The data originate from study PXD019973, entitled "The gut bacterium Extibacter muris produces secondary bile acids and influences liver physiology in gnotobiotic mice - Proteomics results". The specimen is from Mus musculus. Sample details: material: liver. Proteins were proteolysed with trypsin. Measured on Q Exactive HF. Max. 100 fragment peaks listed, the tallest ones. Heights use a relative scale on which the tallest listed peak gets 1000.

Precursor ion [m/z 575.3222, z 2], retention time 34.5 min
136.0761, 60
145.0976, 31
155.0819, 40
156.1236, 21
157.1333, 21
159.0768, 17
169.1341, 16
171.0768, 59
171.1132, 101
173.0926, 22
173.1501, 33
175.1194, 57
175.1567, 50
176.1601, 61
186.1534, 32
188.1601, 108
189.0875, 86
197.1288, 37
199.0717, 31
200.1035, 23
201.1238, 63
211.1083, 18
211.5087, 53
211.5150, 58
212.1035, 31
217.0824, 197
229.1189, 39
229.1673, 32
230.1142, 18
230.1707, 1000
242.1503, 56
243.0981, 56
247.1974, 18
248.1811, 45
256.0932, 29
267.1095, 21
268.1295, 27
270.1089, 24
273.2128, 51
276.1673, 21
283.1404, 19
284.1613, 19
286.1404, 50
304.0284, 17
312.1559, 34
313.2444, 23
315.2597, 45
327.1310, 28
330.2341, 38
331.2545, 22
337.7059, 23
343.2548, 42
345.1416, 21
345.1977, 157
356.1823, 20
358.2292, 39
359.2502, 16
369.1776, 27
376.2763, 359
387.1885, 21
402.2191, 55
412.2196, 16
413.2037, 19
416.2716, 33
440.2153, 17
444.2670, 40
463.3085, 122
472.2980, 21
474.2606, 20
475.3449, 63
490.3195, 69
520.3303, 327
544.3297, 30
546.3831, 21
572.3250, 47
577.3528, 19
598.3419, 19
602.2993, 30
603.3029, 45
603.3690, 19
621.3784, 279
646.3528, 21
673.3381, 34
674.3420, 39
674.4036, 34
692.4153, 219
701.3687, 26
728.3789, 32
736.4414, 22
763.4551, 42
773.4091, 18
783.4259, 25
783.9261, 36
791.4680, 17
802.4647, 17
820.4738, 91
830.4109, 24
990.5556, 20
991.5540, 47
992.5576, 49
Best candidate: TDLGAATGSK[TMT6plex]
ID confidence: 0.99
PTMs: a TMT 6/10/11-plex tag on K10
Mass error: +5.1 ppm
Matched intensity: 53%
Cleavages seen: 8 of 9
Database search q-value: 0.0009
Protein: H/ACA ribonucleoprotein complex subunit 2 (Nhp2, Q9CRB2)
Protein positions: 112-121
Species: Mus musculus
Order taken from the database: T1-D2
Ion assignments: 189.0875: a2; 199.0717: b2-H2O; 200.1035: internal GAA; 212.1035: internal ATG-H2O; 217.0824: b2; 230.1142: internal ATG; 230.1707: intact tag; 242.1503: internal LGA; 286.1404: internal DLG; 312.1559: b3-H2O; 337.7059: y5-H2O 2+; 359.2502: y1-NH3; 369.1776: b4-H2O; 376.2763: y1; 387.1885: b4; 440.2153: b5-H2O; 463.3085: y2; 520.3303: y3; 603.3690: y4-H2O; 621.3784: y4; 674.4036: y5-H2O; 692.4153: y5; 763.4551: y6; 802.4647: y7-H2O; 820.4738: y7